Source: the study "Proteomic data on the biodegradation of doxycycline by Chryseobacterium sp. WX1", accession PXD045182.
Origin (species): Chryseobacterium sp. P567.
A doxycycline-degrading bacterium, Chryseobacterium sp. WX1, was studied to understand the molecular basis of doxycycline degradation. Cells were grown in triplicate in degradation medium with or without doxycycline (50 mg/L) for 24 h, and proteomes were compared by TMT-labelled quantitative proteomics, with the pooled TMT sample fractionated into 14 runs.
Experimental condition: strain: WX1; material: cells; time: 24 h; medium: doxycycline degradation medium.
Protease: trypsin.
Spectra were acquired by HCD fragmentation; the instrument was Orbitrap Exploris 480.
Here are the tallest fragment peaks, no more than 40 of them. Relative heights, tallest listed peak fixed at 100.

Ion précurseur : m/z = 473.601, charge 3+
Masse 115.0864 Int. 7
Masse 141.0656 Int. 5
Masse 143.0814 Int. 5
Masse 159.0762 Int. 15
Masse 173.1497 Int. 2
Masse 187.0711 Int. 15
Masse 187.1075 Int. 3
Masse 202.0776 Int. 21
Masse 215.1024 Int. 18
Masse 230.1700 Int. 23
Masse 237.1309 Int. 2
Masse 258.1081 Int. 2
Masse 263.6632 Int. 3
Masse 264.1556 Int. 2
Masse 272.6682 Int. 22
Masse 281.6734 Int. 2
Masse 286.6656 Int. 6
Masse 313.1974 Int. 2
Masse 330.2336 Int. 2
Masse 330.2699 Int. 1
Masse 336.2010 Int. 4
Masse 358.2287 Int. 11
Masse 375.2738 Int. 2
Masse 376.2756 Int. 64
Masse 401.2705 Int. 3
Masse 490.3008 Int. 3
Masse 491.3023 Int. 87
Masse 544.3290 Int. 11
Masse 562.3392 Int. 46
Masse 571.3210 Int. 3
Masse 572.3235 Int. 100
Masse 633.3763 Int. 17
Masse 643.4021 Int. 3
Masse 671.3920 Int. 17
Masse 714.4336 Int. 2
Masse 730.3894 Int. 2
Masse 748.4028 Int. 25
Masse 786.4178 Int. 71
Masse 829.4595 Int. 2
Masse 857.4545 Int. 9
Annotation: b3 at 572.3235, y2 at 491.3023, b5 at 786.4178, y1 at 376.2756, y3 at 562.3392, y5 at 748.4028, whole tag at 230.1700, y3-H2O(2+) at 272.6682, internal-DV at 215.1024, y4 at 633.3763, b4 at 671.3920, internal-DA at 187.0711, internal-DA-CO at 159.0762, b1 at 358.2287, a3 at 544.3290, b6 at 857.4545, internal-AA-CO at 115.0864, internal-AA at 143.0814, internal-DV-CO at 187.1075, internal-DAA at 258.1081, y3(2+) at 281.6734, y6-H2O at 829.4595, a1 at 330.2336, y5-H2O at 730.3894
Candidate sequences:
#1 (+229.16)-QDVVDAADK(+229.16) [near certain, 99%]
Theoretical neutral mass: 1417.7819 Da
Bond coverage: 7 of 8
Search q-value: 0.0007